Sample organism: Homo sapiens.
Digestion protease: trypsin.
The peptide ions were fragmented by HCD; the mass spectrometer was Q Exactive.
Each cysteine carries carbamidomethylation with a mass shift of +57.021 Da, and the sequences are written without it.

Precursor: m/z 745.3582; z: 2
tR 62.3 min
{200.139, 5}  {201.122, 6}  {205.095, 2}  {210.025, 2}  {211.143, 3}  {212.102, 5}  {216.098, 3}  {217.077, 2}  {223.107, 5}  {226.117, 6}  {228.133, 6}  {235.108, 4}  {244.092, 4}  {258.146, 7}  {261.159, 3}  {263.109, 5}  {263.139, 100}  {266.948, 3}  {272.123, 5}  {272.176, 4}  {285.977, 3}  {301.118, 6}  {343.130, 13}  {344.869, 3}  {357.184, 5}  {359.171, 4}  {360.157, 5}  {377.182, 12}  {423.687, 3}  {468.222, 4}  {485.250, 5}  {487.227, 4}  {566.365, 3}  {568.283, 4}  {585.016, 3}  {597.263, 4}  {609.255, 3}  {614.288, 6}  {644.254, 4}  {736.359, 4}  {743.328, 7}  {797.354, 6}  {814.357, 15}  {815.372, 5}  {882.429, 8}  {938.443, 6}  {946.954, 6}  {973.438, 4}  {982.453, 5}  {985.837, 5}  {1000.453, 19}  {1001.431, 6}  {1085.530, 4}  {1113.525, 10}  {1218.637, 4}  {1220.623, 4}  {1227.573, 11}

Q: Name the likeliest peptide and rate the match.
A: {"GGNKQEEAWINPF": 0.99}

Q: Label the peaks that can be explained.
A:
m/z 200.139: int IN-CO
m/z 212.102: int NP
m/z 228.133: int IN
m/z 263.139: y2+
m/z 357.184: b4+
m/z 359.171: y3-H2O+
m/z 360.157: y3-NH3+
m/z 377.182: y3+
m/z 468.222: b5-NH3+
m/z 485.250: b5+
m/z 597.263: b6-NH3+
m/z 614.288: b6+
m/z 736.359: prec-H2O++
m/z 743.328: b7+
m/z 797.354: b8-NH3+
m/z 814.357: b8+
m/z 982.453: b9-H2O+
m/z 1000.453: b9+
m/z 1085.530: a10+
m/z 1113.525: b10+
m/z 1227.573: b11+